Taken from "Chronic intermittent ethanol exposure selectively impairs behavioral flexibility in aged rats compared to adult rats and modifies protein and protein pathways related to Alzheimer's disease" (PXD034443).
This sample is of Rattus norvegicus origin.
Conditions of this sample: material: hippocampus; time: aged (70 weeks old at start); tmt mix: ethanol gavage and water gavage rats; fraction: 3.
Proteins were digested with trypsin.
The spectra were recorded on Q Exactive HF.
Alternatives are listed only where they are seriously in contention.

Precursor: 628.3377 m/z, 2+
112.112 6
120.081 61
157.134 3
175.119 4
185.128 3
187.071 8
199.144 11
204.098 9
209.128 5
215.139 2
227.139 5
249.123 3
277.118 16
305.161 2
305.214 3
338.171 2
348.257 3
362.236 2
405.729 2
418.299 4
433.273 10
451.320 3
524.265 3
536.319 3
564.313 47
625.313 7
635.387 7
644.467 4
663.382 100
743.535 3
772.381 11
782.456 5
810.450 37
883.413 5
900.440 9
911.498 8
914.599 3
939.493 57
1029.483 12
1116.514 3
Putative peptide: [TMTpro]-GAMVFELAN
Assignment confidence: almost certain, 99%
Modified residues: a TMTpro tag on the N-terminus; Error: +0.4 ppm; Matched intensity: 78%; Cleavages seen: 7 of 8; Protein match: Glutamate carboxypeptidase 2 (Folh1, P70627); Residues: 583-591; Species: Rattus norvegicus; Precursor neutral mass: 1254.661 Da; Order not fixed by the main ion series: A8-N9
Marked peaks:
  120.081 Imm-F
  157.134 internal LA-CO
  185.128 internal LA
  187.071 y2-NH3
  204.098 y2
  249.123 internal FE-CO
  277.118 internal FE
  305.214 intact tag
  362.236 b1
  433.273 b2
  536.319 a3
  564.313 b3
  635.387 a4
  663.382 b4
  782.456 a5
  810.450 b5
  911.498 a6
  939.493 b6